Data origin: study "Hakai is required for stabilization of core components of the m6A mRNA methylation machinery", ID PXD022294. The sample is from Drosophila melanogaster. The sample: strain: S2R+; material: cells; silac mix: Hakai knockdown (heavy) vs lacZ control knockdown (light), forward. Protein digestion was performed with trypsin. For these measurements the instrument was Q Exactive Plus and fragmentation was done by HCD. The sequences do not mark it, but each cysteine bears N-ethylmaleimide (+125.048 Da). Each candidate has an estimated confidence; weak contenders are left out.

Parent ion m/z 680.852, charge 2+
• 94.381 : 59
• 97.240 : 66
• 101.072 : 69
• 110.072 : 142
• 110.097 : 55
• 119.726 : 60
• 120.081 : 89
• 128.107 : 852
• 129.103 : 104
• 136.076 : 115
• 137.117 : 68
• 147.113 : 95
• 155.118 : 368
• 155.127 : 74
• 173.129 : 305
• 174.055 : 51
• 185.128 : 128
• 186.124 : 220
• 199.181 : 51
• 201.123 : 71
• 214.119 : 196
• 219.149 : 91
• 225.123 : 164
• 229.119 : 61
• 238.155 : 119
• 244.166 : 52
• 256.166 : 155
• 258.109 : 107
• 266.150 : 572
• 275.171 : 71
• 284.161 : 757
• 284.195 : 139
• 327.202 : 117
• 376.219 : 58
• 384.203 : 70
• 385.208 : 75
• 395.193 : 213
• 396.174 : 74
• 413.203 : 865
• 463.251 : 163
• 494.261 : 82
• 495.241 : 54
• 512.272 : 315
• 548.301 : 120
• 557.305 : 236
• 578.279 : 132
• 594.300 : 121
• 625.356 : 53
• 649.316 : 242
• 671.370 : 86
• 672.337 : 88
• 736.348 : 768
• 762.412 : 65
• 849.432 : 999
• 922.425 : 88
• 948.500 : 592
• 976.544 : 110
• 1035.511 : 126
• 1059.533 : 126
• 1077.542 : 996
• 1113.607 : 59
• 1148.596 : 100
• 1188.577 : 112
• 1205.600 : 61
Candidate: (+42.01)-LQEVLSADSTQK 0.65
Annotation:
y1	147.113
y2	275.171
y3	376.219
y4	463.251
y5	578.279
y6	649.316
y7	736.348
y8	849.432
y9	948.500
y10	1077.542
y11	1205.600
b2	284.161
b3	413.203
b4	512.272
b5	625.356
y1-H2O	129.103
y10-H2O	1059.533
y11-NH3	1188.577
y11-H2O++	594.300
b2-H2O	266.150
b3-H2O	395.193
b3-NH3	396.174
b4-H2O	494.261
b4-NH3	495.241
a1	128.107
a2	256.166
a3	385.208
precursor-NH3++	672.337
int. LS-CO	173.129
int. LS	201.123
int. EV	229.119
int. QE	258.109
Imm-Q	101.072